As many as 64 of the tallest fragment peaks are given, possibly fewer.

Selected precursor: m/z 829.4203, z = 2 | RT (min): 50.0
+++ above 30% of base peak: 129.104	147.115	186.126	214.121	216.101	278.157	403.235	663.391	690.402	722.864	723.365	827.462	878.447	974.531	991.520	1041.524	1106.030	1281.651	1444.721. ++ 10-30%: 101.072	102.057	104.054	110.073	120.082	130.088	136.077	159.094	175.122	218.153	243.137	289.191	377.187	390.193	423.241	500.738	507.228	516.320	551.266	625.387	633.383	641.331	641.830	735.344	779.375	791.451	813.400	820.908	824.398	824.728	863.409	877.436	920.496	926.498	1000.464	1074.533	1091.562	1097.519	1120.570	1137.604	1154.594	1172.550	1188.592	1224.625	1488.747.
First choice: NVYGSYFHGPIFTR (very strong)
Modified residues: none; Molecular formula: C79H108N20O20; Calculated monoisotopic mass: 1656.8049 Da; Bonds covered: 10 of 13; Measured neutral mass: 1656.826 Da
Labelled peaks: H immonium (110.073), F immonium (120.082), Y immonium (136.077), y1+ (175.122), a2+ (186.126), b2+ (214.121), b3+ (377.187), y3+ (423.241), y5+ (633.383), y11++ (641.331), y11++ isotope (641.830), y6+ (690.402), y12++ (722.864), y12++ isotope (723.365), precursor-NH3++ (820.908), y7+ (827.462), y8+ (974.531), y9-NH3+ (1120.570), y9+ (1137.604), y10+ (1224.625), y11+ (1281.651), y12+ (1444.721)

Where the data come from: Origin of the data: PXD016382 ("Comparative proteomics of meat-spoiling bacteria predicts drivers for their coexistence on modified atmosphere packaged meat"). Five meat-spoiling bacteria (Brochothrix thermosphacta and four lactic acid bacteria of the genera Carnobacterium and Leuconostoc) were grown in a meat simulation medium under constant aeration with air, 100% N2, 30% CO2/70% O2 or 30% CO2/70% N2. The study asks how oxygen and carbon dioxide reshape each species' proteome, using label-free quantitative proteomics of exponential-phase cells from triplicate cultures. Experimental condition: material: bacterial cells; medium: meat simulation medium; time: exponential growth phase. The protease here was trypsin. Precursors were fragmented using HCD; instrument: Q Exactive HF-X.